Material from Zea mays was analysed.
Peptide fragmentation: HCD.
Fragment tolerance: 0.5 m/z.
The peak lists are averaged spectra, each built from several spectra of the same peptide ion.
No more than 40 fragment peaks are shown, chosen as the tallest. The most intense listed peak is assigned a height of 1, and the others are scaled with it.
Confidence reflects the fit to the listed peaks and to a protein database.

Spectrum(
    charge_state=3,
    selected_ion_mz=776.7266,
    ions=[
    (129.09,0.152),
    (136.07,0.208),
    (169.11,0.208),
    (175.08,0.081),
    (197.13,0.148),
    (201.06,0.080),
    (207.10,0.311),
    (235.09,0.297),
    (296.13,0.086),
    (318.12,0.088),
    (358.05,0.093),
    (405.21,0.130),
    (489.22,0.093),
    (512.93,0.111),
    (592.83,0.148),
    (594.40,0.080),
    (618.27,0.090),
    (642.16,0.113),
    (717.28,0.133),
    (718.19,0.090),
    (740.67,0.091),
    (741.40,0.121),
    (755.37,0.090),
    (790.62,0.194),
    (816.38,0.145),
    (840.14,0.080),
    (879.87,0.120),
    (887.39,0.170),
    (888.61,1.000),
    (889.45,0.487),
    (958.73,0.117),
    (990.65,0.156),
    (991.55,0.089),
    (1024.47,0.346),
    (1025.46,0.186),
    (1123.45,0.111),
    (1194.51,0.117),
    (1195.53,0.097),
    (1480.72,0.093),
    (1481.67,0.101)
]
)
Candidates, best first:
#1 AYIGM(+15.99)PVVTN(+0.98)AAVHAVVEEQGR - secure, 99%
PTMs: oxidation on M5 and deamidation on N10 | Elemental formula: C101H162N28O33S | Explained intensity: 64% | Backbone bonds with an ion: 14 of 21 | Stretches of unproven order: A1-Y2, I3-G4, T9-A11, E19-G21
Matched peaks: 136.07: imm(Y); 175.08: y1; 207.10: a2; 235.09: b2; 405.21: b4; 489.22: y4; 512.93: y9++; 594.40: b12-H2O++; 618.27: y5; 642.16: y18+++; 717.28: y6; 741.40: y14++; 816.38: y7; 840.14: y16++; 879.87: y17-H2O++; 887.39: y8; 888.61: y17++; 1024.47: y9; 1025.46: y9 13C; 1123.45: y10; 1194.51: y11; 1195.53: y11 13C; 1481.67: y14